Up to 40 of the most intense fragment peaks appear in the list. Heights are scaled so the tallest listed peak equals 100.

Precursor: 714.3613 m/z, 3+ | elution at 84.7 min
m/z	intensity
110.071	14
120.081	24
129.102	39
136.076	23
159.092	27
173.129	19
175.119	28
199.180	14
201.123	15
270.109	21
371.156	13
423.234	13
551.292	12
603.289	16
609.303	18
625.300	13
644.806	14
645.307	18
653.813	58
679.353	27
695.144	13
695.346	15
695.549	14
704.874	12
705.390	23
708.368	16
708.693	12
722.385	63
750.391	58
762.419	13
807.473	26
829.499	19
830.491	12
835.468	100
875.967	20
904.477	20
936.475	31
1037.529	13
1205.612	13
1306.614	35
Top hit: RYTSTLLPGDTWAQQTFR, 99%
Formula: C96H145N27O29
Intensity explained: 70%
Protein match: Proto-oncogene tyrosine-protein kinase receptor Ret (RET, P07949)
Protein's organism: Homo sapiens
Measured neutral mass: 2140.062 Da
Matched peaks:
120.08	Imm-F
136.08	Imm-Y
159.09	Imm-W
175.12	y(1)
270.11	int(PGD)
371.16	int(PGDT)
423.23	y(3)
551.29	y(4)
609.30	b(5)
644.81	y(11)-H2O^2
645.31	y(11)-NH3^2
653.81	y(11)^2
679.35	y(5)
708.37	p-H2O^3
708.69	p-NH3^3
722.39	b(6)
750.39	y(6)
807.47	a(7)
835.47	b(7)
936.48	y(7)
1037.53	y(8)
1205.61	b(11)
1306.61	y(11)

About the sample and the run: Sampled organism(s): Homo sapiens. Recorded for this sample: material: cultured breast cancer cells. The proteins had been digested by trypsin. Fragmentation mode: HCD.